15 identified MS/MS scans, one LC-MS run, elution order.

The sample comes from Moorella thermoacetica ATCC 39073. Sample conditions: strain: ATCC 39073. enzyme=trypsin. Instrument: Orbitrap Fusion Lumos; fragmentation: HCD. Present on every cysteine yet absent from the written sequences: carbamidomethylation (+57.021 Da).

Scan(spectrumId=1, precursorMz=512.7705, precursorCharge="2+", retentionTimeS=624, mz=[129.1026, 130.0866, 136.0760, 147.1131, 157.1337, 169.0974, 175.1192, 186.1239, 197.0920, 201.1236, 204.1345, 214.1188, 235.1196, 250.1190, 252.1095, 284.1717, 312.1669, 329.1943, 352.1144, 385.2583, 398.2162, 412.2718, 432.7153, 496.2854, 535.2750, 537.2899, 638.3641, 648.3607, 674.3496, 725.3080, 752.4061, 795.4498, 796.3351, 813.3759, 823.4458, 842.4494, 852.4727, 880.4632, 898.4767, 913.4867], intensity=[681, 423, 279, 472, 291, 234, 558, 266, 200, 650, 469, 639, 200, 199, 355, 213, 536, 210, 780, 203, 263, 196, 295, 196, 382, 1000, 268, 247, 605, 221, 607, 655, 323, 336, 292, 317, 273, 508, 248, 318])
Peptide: VNYIHNHK
Confidence: 0.99
Precursor mass error: +1.4 ppm | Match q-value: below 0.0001
Fragment ions: 147.1131 y1, 284.1717 y2, 398.2162 y3, 535.2750 y4, 648.3607 y5, 214.1188 b2, 129.1026 y1-H2O, 130.0866 y1-NH3, 197.0920 b2-NH3, 186.1239 a2, 136.0760 imm. Y

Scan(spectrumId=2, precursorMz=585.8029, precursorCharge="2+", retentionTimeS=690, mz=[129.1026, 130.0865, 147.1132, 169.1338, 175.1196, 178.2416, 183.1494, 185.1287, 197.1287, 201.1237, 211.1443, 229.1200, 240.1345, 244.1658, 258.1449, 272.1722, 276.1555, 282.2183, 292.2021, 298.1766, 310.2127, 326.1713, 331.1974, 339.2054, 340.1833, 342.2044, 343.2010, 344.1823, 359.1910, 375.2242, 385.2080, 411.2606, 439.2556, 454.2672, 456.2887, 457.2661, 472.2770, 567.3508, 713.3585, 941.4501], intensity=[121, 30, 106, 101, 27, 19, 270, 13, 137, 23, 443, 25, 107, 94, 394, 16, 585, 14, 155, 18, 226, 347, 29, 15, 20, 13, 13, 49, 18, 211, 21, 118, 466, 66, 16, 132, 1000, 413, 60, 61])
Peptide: KTPMPSQEPR
Confidence: 0.90
Precursor mass error: +4.2 ppm | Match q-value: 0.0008
Fragment ions: 175.1196 y1, 272.1722 y2, 713.3585 y6, 941.4501 y8

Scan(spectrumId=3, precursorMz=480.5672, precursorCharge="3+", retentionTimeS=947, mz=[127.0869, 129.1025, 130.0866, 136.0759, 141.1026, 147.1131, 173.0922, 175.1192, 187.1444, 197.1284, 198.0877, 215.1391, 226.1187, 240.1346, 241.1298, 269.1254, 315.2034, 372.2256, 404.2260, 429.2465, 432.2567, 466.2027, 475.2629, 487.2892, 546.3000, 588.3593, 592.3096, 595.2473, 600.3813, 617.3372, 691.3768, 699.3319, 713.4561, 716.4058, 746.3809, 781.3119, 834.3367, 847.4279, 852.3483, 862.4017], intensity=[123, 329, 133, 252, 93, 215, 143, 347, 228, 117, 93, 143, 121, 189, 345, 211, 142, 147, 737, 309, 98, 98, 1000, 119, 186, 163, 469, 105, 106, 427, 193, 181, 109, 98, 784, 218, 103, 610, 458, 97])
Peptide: EAHQEEGAIAGATR
Confidence: 0.99
Precursor mass error: -0.2 ppm | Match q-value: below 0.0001
Fragment ions: 175.1192 y1, 404.2260 y4, 475.2629 y5, 716.4058 y8, 466.2027 b4, 595.2473 b5, 781.3119 b7, 852.3483 b8, 834.3367 b8-H2O, 173.0922 a2
Probable co-eluting peptide: ITEANGSIR/2 at m/z 480.76, with 215.1391 b2, 432.2567 y4, 546.3000 y5, 617.3372 y6, 746.3809 y7, 847.4279 y8

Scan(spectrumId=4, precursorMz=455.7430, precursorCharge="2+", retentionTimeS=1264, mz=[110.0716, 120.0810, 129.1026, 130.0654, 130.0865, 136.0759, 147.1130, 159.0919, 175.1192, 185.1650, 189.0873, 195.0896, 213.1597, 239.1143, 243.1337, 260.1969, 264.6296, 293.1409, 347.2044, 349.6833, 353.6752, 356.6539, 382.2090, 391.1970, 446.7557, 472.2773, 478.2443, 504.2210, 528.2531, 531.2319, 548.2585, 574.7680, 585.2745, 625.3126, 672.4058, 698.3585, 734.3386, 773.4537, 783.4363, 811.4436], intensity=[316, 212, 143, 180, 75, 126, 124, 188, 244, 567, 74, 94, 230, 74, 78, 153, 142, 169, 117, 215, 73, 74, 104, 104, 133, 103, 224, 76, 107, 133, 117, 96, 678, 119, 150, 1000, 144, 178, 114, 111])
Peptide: FPGHPDLK
Confidence: 0.90
Precursor mass error: +0.7 ppm | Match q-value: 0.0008
Fragment ions: 147.1130 y1, 260.1969 y2, 472.2773 y4, 382.2090 y7²⁺, 129.1026 y1-H2O, 130.0865 y1-NH3, 110.0716 imm. H, 120.0810 imm. F

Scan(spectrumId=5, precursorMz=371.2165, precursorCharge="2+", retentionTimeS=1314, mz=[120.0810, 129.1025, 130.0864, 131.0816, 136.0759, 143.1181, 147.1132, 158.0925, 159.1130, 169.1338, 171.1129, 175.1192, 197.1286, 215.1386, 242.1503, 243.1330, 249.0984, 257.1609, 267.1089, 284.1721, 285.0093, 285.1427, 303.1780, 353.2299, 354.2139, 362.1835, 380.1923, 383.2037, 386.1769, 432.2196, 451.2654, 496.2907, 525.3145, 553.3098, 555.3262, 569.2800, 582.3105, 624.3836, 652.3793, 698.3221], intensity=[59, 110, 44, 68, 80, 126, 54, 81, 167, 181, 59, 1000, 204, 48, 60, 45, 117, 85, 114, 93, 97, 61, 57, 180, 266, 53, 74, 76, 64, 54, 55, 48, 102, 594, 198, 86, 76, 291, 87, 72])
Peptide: RPELGVA
Confidence: 0.90
Precursor mass error: +0.5 ppm | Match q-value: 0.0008
Fragment ions: 383.2037 b3, 496.2907 b4, 553.3098 b5, 652.3793 b6, 171.1129 y2-H2O, 525.3145 a5, 624.3836 a6

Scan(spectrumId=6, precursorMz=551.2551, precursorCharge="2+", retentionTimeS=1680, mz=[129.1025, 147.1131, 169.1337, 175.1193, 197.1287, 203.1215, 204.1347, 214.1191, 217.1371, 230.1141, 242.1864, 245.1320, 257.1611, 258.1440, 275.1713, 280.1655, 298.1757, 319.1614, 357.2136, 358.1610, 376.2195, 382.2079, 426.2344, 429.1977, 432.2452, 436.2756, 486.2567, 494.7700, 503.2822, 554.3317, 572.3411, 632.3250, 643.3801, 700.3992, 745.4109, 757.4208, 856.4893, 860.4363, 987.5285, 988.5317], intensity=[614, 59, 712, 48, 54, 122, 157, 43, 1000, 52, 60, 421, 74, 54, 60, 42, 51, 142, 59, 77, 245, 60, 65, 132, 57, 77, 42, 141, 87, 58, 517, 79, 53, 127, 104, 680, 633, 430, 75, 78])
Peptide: M[Oxidation]TTYWQQK
Confidence: 0.90
Precursor mass error: -0.4 ppm | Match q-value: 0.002
Fragment ions: 147.1131 y1, 275.1713 y2, 129.1025 y1-H2O, 257.1611 y2-H2O, 258.1440 y2-NH3
Probable co-eluting peptide: IMVGGAPVTQK/2 at m/z 550.81, with 245.1320 b2, 376.2195 y3, 572.3411 y5, 643.3801 y6, 700.3992 y7, 757.4208 y8, 856.4893 y9, 987.5285 y10

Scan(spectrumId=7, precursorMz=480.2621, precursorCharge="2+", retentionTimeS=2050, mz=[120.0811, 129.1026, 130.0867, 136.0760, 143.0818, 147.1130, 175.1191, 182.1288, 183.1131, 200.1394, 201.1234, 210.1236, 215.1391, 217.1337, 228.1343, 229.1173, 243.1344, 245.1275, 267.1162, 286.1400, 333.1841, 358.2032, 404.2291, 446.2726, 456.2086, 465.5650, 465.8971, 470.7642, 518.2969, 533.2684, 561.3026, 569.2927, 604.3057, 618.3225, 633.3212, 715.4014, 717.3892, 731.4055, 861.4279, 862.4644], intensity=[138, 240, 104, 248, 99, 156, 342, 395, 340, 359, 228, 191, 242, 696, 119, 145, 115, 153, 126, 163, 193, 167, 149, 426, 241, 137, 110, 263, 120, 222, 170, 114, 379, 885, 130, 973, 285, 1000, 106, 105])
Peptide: ELLAEATGR
Confidence: 0.99
Precursor mass error: +1.3 ppm | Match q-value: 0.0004
Fragment ions: 175.1191 y1, 404.2291 y4, 533.2684 y5, 604.3057 y6, 717.3892 y7, 243.1344 b2, 215.1391 a2
Probable co-eluting peptide: QVLGDIASR/2 at m/z 479.77, with 228.1343 b2, 446.2726 y4, 561.3026 y5, 618.3225 y6, 731.4055 y7

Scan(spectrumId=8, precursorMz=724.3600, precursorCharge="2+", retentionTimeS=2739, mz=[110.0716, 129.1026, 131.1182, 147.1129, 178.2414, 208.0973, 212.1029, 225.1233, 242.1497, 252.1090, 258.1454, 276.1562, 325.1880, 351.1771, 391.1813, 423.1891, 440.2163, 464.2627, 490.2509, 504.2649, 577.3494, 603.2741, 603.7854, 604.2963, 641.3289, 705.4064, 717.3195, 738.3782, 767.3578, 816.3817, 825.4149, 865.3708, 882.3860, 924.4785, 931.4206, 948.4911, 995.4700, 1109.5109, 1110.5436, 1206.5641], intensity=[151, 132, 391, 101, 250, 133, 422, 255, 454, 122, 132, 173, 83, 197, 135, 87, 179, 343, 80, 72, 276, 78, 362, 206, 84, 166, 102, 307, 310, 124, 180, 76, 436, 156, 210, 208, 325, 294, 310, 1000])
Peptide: LQPNIDYNVDEK
Confidence: 0.99
Precursor mass error: +4.4 ppm | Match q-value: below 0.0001
Fragment ions: 147.1129 y1, 276.1562 y2, 391.1813 y3, 490.2509 y4, 604.2963 y5, 767.3578 y6, 882.3860 y7, 995.4700 y8, 1109.5109 y9, 1206.5641 y10, 603.7854 y10²⁺, 242.1497 b2, 129.1026 y1-H2O, 258.1454 y2-H2O, 225.1233 b2-NH3, 212.1029 internal PN, 325.1880 internal PNI, 440.2163 internal PNID, 603.2741 internal PNIDY, 717.3195 internal PNIDYN
Probable co-eluting peptide: HNVILQQDLGEVSPHEEVK/3 at m/z 724.38, with 252.1090 b2, 351.1771 b3, 464.2627 b4, 504.2649 y4, 577.3494 b5, 641.3289 y5, 705.4064 b6, 738.3782 y6, 825.4149 y7, 924.4785 y8, 948.4911 b8, 1110.5436 y10

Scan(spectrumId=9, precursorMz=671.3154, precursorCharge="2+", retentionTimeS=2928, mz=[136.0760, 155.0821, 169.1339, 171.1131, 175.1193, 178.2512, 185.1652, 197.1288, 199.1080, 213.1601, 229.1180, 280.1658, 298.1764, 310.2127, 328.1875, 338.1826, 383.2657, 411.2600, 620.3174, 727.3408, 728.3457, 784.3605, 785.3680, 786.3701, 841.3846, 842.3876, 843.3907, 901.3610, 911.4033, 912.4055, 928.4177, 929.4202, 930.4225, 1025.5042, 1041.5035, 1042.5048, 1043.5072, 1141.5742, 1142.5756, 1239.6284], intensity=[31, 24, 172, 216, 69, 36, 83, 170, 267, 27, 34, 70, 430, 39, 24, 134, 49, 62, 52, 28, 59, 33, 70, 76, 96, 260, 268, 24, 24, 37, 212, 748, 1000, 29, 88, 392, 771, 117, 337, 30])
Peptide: IDVIEYEDM[Oxidation]AK
Confidence: 0.90
Precursor mass error: -0.5 ppm | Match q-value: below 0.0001
Fragment ions: 901.3610 y7, 229.1180 b2, 328.1875 b3, 136.0760 imm. Y

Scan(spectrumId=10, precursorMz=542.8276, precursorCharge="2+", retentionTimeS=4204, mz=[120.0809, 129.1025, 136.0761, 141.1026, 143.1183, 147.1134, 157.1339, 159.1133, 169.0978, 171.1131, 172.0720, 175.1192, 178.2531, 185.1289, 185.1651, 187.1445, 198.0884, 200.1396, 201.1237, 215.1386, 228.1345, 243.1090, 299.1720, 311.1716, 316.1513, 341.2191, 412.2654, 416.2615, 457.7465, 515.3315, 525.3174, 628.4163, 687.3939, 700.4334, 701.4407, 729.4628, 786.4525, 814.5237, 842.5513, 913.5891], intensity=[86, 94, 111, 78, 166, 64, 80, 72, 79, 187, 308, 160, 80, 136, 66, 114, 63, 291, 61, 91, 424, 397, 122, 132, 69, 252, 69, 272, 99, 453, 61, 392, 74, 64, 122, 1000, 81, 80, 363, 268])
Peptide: GNALTIVGALR
Confidence: 0.99
Precursor mass error: +0.6 ppm | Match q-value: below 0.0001
Fragment ions: 175.1192 y1, 416.2615 y4, 515.3315 y5, 628.4163 y6, 729.4628 y7, 842.5513 y8, 913.5891 y9, 172.0720 b2, 243.1090 b3, 157.1339 internal AL-CO, 185.1289 internal AL, 187.1445 internal LT-CO, 215.1386 internal LT, 228.1345 internal VGA, 299.1720 internal NAL, 341.2191 internal IVGA

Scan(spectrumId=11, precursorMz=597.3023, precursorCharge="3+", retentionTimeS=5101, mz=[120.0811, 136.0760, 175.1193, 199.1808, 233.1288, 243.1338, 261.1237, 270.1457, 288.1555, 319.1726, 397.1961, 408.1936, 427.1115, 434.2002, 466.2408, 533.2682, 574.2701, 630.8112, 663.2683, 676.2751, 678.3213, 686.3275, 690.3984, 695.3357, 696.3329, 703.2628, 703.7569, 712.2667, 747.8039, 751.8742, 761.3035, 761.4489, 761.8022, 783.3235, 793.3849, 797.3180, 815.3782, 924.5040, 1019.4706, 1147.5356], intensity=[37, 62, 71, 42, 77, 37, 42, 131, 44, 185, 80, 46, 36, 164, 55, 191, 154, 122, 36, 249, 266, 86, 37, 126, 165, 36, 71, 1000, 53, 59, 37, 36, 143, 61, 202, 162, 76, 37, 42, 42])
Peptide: SSLIELGAGFHPDFSGR
Confidence: 0.99
Precursor mass error: +3.1 ppm | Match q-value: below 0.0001
Fragment ions: 175.1193 y1, 319.1726 y3, 466.2408 y4, 678.3213 y6, 815.3782 y7, 408.1936 y7²⁺, 1019.4706 y9, 1147.5356 y11, 574.2701 y11²⁺, 630.8112 y12²⁺, 695.3357 y13²⁺, 751.8742 y14²⁺, 288.1555 b3, 686.3275 y13-H2O²⁺, 270.1457 b3-H2O, 120.0811 imm. F

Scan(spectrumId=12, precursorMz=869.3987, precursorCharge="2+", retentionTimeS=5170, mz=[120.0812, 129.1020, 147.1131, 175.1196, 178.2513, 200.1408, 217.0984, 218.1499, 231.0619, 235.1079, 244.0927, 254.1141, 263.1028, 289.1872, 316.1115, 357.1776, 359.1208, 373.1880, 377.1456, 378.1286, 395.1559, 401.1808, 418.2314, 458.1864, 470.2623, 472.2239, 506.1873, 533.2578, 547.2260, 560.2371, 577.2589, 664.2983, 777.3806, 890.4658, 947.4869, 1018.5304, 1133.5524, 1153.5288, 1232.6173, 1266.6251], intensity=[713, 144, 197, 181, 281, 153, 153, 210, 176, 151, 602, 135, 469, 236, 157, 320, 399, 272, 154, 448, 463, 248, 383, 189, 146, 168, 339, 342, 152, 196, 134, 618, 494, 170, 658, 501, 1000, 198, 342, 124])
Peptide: FDDQVDAGLIMDEAAK
Confidence: 0.90
Precursor mass error: -5.7 ppm | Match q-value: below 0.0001
Fragment ions: 147.1131 y1, 218.1499 y2, 289.1872 y3, 418.2314 y4, 533.2578 y5, 664.2983 y6, 777.3806 y7, 890.4658 y8, 947.4869 y9, 1018.5304 y10, 1133.5524 y11, 1232.6173 y12, 263.1028 b2, 378.1286 b3, 506.1873 b4, 129.1020 y1-H2O, 200.1408 y2-H2O, 235.1079 a2, 231.0619 internal DD, 244.0927 internal DQ, 316.1115 internal DEA, 357.1776 internal DAGL, 359.1208 internal DDQ, 458.1864 internal DDQV, 120.0812 imm. F

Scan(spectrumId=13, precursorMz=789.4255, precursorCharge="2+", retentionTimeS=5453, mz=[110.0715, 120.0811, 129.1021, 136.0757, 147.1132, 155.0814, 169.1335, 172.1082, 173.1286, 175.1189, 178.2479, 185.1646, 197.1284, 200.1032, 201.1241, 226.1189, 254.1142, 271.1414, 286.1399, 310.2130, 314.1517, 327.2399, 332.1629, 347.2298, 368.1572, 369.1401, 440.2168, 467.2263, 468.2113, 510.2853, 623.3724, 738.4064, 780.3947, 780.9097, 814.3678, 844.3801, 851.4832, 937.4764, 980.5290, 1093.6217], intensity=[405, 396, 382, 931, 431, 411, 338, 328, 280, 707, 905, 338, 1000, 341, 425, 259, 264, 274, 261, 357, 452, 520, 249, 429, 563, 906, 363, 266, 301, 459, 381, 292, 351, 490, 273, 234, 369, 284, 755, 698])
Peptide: QAADVIEIDLYTVK
Confidence: 0.99
Precursor mass error: +1.0 ppm | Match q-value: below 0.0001
Fragment ions: 147.1132 y1, 347.2298 y3, 510.2853 y4, 623.3724 y5, 738.4064 y6, 851.4832 y7, 980.5290 y8, 1093.6217 y9, 200.1032 b2, 271.1414 b3, 129.1021 y1-H2O, 254.1142 b3-NH3, 368.1572 b4-H2O, 369.1401 b4-NH3, 467.2263 b5-H2O, 468.2113 b5-NH3, 937.4764 b9-H2O, 172.1082 a2, 780.9097 precursor-NH3²⁺, 173.1286 internal TV-CO, 201.1241 internal TV, 286.1399 internal ADV, 136.0757 imm. Y

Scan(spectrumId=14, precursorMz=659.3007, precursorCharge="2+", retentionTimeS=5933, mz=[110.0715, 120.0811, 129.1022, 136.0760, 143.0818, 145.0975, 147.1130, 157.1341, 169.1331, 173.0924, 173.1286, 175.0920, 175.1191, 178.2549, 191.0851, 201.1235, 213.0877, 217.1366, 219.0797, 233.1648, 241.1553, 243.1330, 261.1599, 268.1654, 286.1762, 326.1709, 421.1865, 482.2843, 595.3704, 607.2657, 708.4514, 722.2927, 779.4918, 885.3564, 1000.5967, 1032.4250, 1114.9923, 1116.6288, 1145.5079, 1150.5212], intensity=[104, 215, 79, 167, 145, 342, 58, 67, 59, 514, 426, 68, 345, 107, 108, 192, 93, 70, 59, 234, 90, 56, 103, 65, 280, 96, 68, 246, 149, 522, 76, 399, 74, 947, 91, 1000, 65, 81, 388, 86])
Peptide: TALFYDWMDR
Confidence: 0.99
Precursor mass error: +0.7 ppm | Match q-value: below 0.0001
Fragment ions: 175.1191 y1, 421.1865 y3, 607.2657 y4, 722.2927 y5, 885.3564 y6, 1032.4250 y7, 1145.5079 y8, 173.0924 b2, 286.1762 b3, 268.1654 b3-H2O, 145.0975 a2, 233.1648 internal LF-CO, 261.1599 internal LF, 120.0811 imm. F, 136.0760 imm. Y

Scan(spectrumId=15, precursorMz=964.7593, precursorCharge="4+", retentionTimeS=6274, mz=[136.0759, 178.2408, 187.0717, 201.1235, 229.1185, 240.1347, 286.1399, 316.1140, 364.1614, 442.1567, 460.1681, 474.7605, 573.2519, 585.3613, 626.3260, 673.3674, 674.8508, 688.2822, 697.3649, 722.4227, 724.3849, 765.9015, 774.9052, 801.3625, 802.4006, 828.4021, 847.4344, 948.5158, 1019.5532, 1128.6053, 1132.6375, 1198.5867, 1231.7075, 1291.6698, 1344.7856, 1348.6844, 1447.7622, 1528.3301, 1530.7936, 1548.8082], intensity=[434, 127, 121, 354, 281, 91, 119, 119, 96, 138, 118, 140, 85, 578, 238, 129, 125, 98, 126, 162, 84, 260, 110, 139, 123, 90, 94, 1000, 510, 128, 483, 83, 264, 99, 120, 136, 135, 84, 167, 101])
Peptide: VEGSGEEIPVFTTRPDTLYGVTYLVLAPEHPLVEK
Confidence: 0.90
Precursor mass error: +2.6 ppm | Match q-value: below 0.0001
Fragment ions: 585.3613 y5, 722.4227 y6, 948.5158 y8, 474.7605 y8²⁺, 1019.5532 y9, 1132.6375 y10, 1231.7075 y11, 1344.7856 y12, 1528.3301 y27²⁺, 229.1185 b2, 286.1399 b3, 688.2822 b7, 801.3625 b8, 201.1235 a2, 187.0717 internal EG, 316.1140 internal GEE, 364.1614 internal PEH, 673.3674 internal PEHPLV, 136.0759 imm. Y
Probable co-eluting peptide: DWENWQEIMAPGPEAR/2 at m/z 964.93, with 626.3260 y6, 697.3649 y7, 828.4021 y8, 1198.5867 y11